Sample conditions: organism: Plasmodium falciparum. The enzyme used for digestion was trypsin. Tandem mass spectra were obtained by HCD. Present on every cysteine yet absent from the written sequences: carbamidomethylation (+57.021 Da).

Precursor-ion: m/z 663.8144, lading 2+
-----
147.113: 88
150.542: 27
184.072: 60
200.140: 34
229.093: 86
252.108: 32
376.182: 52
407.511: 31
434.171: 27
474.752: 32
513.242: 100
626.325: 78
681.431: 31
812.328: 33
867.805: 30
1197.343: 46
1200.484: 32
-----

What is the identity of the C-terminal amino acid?
Lysine (K)

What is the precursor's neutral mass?
The neutral mass is 1325.614 Da, from (m/z − 1.00728) × 2.

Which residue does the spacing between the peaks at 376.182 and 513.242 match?
With a residue mass of 137.059, histidine (H) matches the gap of 137.060.

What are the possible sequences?
NNMNNIIHNDK, probability 99%

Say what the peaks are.
147.113 = y1 +K; 376.182 = y3 +ND; 513.242 = y4 +H; 626.325 = y5 +I; 229.093 = b2 +NN; 252.108 = internal-HN